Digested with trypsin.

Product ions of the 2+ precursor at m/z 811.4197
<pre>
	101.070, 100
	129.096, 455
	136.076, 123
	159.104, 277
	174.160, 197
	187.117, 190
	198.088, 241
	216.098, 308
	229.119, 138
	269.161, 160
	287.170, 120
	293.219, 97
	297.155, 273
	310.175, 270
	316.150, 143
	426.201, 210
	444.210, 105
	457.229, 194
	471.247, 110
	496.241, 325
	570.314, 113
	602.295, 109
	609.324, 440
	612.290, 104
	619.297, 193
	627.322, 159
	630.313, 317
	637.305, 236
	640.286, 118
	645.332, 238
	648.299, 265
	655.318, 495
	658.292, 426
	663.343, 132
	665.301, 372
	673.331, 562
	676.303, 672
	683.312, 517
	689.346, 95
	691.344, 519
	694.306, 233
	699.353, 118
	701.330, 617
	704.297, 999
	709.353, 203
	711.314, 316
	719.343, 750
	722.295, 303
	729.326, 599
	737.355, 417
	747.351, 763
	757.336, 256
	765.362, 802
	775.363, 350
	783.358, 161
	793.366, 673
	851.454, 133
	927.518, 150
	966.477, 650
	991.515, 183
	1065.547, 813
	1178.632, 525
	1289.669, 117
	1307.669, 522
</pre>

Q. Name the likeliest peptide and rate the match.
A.
#1 GASVEIVDEIIADYK | 99%

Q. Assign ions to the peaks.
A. {"a2": 101.070, "imm. Y": 136.076, "b3-H2O": 198.088, "b3": 216.098, "b4-H2O": 297.155, "y2": 310.175, "SVE internal": 316.150, "b5-H2O": 426.201, "b5": 444.210, "EIVD internal": 457.229, "DEII internal": 471.247, "y4": 496.241, "y5": 609.324, "y11-H2O²⁺": 645.332, "y7": 851.454, "y8": 966.477, "y9": 1065.547, "y10": 1178.632, "y11-H2O": 1289.669, "y11": 1307.669}

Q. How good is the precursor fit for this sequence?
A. Against the calculated m/z of 811.4196, the error is +0.1 ppm.

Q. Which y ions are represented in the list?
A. y2, y4, y5, y7, y8, y9, y10 and y11.